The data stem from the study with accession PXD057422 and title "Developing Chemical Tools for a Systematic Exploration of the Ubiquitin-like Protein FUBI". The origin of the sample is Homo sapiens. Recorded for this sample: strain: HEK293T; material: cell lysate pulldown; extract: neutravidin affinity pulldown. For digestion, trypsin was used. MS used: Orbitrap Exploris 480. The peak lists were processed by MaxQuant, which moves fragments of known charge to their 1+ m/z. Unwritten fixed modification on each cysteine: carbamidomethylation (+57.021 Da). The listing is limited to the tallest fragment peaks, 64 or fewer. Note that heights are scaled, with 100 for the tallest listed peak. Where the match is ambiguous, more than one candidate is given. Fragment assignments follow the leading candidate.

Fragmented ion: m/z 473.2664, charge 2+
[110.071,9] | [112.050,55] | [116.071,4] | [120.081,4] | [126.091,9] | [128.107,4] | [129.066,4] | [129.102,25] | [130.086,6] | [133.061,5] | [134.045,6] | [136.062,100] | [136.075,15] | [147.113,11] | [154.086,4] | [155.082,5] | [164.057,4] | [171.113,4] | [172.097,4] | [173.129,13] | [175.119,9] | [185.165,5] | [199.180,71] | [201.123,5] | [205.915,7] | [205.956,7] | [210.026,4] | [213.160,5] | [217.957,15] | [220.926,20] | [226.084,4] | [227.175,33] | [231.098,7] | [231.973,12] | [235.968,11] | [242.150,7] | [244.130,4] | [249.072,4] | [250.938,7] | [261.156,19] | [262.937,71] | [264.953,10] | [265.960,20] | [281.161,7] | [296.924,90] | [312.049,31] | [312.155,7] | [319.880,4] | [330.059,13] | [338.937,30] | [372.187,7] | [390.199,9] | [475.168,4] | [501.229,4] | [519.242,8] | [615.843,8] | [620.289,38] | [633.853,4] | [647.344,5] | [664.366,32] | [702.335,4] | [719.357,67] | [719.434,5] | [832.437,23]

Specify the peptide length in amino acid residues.
Peptide length = 8 residues.

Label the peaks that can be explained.
  199.180 a2
  719.357 y6
  620.289 y5
  227.175 b2
  129.102 y1-H2O
  832.437 y7
  261.156 y2
  147.113 y1
  390.199 y3
  519.242 y4
  372.187 y3-H2O
  130.086 y1-NH3
  501.229 y4-H2O
  244.130 y2-NH3
  702.335 y6-NH3

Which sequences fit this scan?
ILVTEENK [99%]

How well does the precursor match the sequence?
From the calculated m/z, 473.2662, an error of +0.4 ppm follows.

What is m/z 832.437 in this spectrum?
The ion observed at m/z 832.437 is y7. It represents the last 7 residues (LVTEENK), charge 1+.

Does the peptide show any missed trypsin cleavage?
Count: 0.

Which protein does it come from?
E3 ubiquitin-protein ligase Itchy homolog (ITCH, Q96J02), residues 727 to 734; number of other genes with the same peptide: 2.